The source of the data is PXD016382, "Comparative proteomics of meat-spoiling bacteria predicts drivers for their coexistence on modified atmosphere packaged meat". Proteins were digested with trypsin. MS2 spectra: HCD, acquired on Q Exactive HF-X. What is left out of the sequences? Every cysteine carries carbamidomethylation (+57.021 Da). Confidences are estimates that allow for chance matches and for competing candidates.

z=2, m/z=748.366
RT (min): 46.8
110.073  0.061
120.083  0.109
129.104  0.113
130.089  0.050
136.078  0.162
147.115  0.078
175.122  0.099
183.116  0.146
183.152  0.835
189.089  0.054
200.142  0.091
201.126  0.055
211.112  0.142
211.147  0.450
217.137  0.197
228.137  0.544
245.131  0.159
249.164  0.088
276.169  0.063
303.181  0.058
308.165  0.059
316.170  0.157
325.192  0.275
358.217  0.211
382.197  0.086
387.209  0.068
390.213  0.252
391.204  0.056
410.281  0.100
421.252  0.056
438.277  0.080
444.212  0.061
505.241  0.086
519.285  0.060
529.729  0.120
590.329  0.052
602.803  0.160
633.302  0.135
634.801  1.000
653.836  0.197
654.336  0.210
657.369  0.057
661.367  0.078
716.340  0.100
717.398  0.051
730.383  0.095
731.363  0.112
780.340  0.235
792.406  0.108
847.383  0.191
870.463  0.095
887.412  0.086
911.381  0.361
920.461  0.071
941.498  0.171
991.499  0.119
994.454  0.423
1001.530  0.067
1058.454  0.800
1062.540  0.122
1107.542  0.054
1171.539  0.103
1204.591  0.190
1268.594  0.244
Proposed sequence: LNPIFMM[+15.9949]QDSGAR
Assignment confidence: firm, 98%
PTMs: oxidation on M7
Elemental formula: C63H102N18O20S2
Theoretical neutral mass: 1494.6959 Da
Bonds covered: 10 of 12
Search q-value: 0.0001
Precursor neutral mass: 1494.717 Da
Order not shown by the fragments: L1-N2, G11-A12
Peak identities: 120.08 = Imm-F, 175.12 = y1, 183.15 = int PI-CO, 200.14 = a2, 211.11 = b2-NH3, 211.15 = int PI, 228.14 = b2, 303.18 = y3, 308.17 = b3-NH3, 325.19 = b3, 358.22 = int PIF, 390.21 = y4, 410.28 = a4, 421.25 = b4-NH3, 438.28 = b4, 505.24 = y5, 529.73 = y9 2+, 602.80 = y11-CH4SO 2+, 633.30 = y6, 634.80 = y11 2+, 716.34 = y7-CH4SO, 780.34 = y7, 847.38 = y8-CH4SO, 911.38 = y8, 994.45 = y9-CH4SO, 1058.45 = y9, 1107.54 = y10-CH4SO, 1171.54 = y10, 1204.59 = y11-CH4SO, 1268.59 = y11